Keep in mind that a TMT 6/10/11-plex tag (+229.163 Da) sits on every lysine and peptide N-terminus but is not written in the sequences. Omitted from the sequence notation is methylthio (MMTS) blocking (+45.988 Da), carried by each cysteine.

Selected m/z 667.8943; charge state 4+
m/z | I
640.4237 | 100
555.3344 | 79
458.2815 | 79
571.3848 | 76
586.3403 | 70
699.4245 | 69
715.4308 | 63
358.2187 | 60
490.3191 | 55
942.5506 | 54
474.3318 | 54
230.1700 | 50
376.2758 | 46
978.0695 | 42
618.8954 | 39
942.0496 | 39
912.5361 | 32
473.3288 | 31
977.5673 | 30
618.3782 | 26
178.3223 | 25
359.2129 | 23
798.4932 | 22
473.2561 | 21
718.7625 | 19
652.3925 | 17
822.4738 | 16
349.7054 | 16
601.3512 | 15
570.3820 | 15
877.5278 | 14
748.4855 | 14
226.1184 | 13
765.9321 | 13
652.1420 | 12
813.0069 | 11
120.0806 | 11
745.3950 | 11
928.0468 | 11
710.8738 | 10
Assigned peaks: {"230.1700": "whole tag", "349.7054": "y4-NH3++", "358.2187": "y4++", "376.2758": "y1", "473.2561": "b2", "490.3191": "y2", "586.3403": "b3", "601.3512": "y3-NH3", "618.3782": "y3", "699.4245": "b4", "715.4308": "y4", "798.4932": "b5", "942.0496": "b12++", "942.5506": "b12++ 13C", "977.5673": "b13++", "978.0695": "b13++ 13C"}
Sequence: DQLIVDLLKEEQAPQNK (confidence 50%) or DQLIVNLLKEEQAPQNK picked at isotope +1 (confidence 45%)
More than one peptide fits the precursor and some of the fragments.
Observed mass: 2667.548 Da

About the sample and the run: The sample material stems from Mus musculus. Sample details: strain: C57BL/6J; material: quadriceps muscle; extract: TiO2 phosphopeptide enrichment (acetyl-lysine flow-through); sex: male; mixed groups: young, aged, aged + Corylin, pooled reference. Digestion of the proteins employed trypsin. Spectra were acquired on Orbitrap Fusion Lumos.